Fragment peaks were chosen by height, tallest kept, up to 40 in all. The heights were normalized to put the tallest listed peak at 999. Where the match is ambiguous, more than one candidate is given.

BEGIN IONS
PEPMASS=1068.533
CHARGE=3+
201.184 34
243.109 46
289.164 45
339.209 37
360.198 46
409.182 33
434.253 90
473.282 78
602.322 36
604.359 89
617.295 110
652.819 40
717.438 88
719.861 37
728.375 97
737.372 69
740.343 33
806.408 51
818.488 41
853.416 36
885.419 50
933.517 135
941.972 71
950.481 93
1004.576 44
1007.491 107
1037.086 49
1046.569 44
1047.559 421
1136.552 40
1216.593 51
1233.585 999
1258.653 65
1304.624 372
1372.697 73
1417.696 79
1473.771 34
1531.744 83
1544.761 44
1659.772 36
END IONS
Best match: (itraq8)-EGLLTDNPNNTAQNLAPESNGFELANR (prob. 99%)
Formula: C128[13C]7H215N40[15N]O49
Theoretical neutral mass: 3202.5798 Da
Explained intensity: 78%
Bonds covered: 19 of 26
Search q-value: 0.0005
From protein: Uncharacterized protein (PHATRDRAFT_49264, B7GA13)
Location: 450-476
Species: Phaeodactylum tricornutum
Precursor neutral mass: 3202.577 Da
Order not fixed by the main ion series: G2-L3, P8-N9, T11-A12, P17-E18, S19-N20, G21-F22, N26-R27
Explained peaks:
243.109 int(QN)
289.164 y2
360.198 y3
434.253 b1
473.282 y4
602.322 y5
604.359 b3
617.295 y11^2
652.819 y12^2
717.438 b4
806.408 y7
818.488 b5
933.517 b6
1007.491 y9
1047.559 b7
1233.585 y11
1258.653 b9
1304.624 y12
1372.697 b10
1417.696 y13
1531.744 y14
1544.761 b12

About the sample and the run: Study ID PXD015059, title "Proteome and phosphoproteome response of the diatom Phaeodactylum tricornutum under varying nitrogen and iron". Sample source (organism): Phaeodactylum tricornutum. Recorded for this sample: material: cells. Digestion enzyme: trypsin. Acquired on LTQ Orbitrap Velos.